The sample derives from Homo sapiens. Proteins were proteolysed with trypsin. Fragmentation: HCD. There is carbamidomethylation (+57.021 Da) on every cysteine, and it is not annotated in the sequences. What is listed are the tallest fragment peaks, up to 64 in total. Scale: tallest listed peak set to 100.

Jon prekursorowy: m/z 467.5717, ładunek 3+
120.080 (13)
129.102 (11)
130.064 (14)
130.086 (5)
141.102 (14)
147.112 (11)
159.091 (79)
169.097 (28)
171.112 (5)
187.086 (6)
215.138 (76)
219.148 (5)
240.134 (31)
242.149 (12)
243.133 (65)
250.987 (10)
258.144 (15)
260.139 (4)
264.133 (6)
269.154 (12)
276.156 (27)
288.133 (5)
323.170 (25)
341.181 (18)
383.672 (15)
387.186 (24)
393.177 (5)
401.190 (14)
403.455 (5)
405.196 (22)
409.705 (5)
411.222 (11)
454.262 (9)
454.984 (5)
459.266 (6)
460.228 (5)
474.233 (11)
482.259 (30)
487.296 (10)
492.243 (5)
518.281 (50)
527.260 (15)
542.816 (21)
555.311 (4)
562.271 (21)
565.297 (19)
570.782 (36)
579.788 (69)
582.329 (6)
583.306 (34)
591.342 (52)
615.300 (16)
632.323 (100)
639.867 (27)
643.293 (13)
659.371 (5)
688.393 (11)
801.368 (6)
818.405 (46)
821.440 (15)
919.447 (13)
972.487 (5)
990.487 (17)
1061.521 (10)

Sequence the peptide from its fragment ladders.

The 3+ precursor at m/z 467.5717 corresponds to a neutral mass of 1399.693 Da.

The y-ion series, read from the C-terminus, with a start of 19.018 (water plus a proton):
y1 147.112: +128.094 = K
y2 276.156: +129.044 = E
y3 405.196: +129.040 = E
y4 518.281: +113.085 = L/I
y5 632.323: +114.042 = N
y6 818.405: +186.082 = W
y7 919.447: +101.042 = T
y8 990.487: +71.040 = A
y9 1061.521: +71.034 = A
Delta mass, final y ion to intact peptide (MH+): 339.18 = a stretch of undetermined residues

b ions in order from the N-terminus, measured from a proton (1.007):
b2 243.133: +242.126 = maybe E + L/I, or K + N; order not shown
b4 411.222: +168.089 = maybe A + P; order not shown
b5 482.259: +71.037 = A
b6 583.306: +101.047 = T

Given the precursor mass, the b ion at 243.133 and the y ion at 1061.521 break bonds that are 97.05 apart: P

Sequence with mass gaps: <gap 242.126>PAATWNLEEK. Mass does not tell L from I, so L stands for either.

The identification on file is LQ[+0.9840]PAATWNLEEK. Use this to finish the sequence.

242.126 Da is LQ[+0.9840], whose residues add up to 242.127.
Peptide mass: 1399.698 Da (calculated).

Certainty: confident
Ions assigned:
| m/z | ion |
|---|---|
| 129.102 | y1-H2O |
| 130.086 | y1-NH3 |
| 141.102 | internal-PA-CO |
| 147.112 | y1 |
| 159.091 | imm(W) |
| 169.097 | internal-PA |
| 215.138 | a2 |
| 240.134 | internal-PAA |
| 243.133 | b2 |
| 258.144 | y2-H2O |
| 260.139 | internal-TW-CO |
| 276.156 | y2 |
| 288.133 | internal-TW |
| 341.181 | internal-PAAT |
| 387.186 | y3-H2O |
| 401.190 | y6-NH3^2+ |
| 405.196 | y3 |
| 409.705 | y6^2+ |
| 411.222 | b4 |
| 454.262 | a5 |
| 460.228 | y7^2+ |
| 482.259 | b5 |
| 518.281 | y4 |
| 527.260 | internal-PAATW |
| 555.311 | a6 |
| 565.297 | b6-H2O |
| 570.782 | y10-H2O^2+ |
| 579.788 | y10^2+ |
| 583.306 | b6 |
| 615.300 | y5-NH3 |
| 632.323 | y5 |
| 801.368 | y6-NH3 |
| 818.405 | y6 |
| 919.447 | y7 |
| 990.487 | y8 |
| 1061.521 | y9 |